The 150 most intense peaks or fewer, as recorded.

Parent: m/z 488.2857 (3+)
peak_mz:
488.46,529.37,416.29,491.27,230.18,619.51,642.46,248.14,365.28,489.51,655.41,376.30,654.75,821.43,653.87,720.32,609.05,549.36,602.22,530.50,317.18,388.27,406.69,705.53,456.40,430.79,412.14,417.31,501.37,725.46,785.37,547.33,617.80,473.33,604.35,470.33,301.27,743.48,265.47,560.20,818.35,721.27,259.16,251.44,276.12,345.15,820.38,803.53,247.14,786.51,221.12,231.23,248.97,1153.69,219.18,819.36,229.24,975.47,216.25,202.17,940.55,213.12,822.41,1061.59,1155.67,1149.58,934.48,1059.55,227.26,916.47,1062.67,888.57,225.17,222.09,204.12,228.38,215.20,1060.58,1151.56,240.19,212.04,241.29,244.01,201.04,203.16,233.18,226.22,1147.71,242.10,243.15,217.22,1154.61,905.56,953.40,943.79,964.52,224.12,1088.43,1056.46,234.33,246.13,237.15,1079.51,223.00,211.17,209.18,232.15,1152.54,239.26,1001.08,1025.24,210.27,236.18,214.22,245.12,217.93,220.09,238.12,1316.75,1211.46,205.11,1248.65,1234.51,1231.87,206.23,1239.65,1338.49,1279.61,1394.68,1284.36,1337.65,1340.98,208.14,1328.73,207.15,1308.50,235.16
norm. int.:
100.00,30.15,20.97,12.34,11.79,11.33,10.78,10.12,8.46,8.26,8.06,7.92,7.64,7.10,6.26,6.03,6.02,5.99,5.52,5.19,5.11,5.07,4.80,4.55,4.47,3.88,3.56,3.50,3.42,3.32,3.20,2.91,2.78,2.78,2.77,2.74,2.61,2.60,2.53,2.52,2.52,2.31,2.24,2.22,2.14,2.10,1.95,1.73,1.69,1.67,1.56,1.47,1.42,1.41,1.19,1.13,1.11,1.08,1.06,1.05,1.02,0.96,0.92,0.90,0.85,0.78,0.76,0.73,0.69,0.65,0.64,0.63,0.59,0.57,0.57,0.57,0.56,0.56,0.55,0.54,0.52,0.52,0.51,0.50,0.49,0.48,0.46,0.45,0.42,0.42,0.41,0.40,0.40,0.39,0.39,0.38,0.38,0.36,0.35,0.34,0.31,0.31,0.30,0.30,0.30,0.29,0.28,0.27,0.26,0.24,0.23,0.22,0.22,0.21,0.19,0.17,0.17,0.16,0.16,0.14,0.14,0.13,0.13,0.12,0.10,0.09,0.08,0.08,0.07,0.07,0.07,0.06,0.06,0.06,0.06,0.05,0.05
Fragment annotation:
ion	m/z
y2-NH3	259.16
y2	276.12
y5-H2O^2	301.27
b1	317.18
a2	388.27
b2	416.29
b2 M+1	417.31
y4-H2O	473.33
y4	491.27
a3	501.37
b3	529.37
y5	619.51
b4	642.46
y6	720.32
y6 M+1	721.27
b5-H2O	725.46
b5	743.48
y7	821.43
y7 M+1	822.41
y8-H2O	916.47
y8	934.48
b8	1059.55
b8 M+1	1060.58
Hits:
#1 [+229.1629]-SVLLTTQSQTR, 99%
Mods: a TMT 6/10/11-plex tag on the N-terminus; Molecular formula: C59[13C]4H112N17[15N]O21; Precursor error: -0.1 ppm; Backbone bonds with an ion: 9 of 10; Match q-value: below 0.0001; Precursor neutral mass: 1461.835 Da

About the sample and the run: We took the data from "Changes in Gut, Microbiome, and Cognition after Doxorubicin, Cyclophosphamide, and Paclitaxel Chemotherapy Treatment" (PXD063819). Derived from Mus musculus. Proteolysis was carried out with trypsin. Measurements were performed with Orbitrap Eclipse as the instrument. Low-resolution MS/MS; allow 0.5 m/z on fragment masses.